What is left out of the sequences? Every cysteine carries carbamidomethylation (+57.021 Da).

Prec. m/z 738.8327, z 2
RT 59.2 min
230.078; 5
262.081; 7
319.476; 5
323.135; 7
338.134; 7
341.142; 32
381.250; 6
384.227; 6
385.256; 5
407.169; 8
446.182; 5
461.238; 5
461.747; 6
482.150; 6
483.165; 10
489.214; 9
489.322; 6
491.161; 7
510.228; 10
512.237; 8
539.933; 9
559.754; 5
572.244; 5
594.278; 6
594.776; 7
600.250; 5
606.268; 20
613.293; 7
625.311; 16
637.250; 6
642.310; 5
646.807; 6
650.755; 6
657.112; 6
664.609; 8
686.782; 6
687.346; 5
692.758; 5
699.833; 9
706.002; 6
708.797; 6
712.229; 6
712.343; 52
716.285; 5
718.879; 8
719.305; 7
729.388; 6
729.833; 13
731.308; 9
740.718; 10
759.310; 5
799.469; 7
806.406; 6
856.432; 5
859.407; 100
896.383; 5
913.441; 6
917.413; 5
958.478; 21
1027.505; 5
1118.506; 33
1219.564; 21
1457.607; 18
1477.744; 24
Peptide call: EGATCVFSGMVYR (confidence 0.99)
Molecular formula: C63H97N17O20S2; Calculated monoisotopic mass: 1475.6537 Da; Precursor mass error: -1.9 ppm; Explained intensity: 43%; Backbone bonds with an ion: 6 of 12; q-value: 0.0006; Order taken from the database: E1-A3, G9-R13
Peaks accounted for: 341.142 is b4-H2O; 559.754 is y9++; 600.250 is b6-H2O; 625.311 is y5; 712.343 is y6; 729.833 is prec-H2O++; 859.407 is y7; 958.478 is y8; 1118.506 is y9; 1219.564 is y10

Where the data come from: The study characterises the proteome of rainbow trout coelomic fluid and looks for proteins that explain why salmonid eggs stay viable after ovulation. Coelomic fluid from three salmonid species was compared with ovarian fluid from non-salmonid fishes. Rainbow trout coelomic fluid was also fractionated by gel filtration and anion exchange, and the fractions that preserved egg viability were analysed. Cleaved with trypsin. The instrument in this experiment was timsTOF Pro.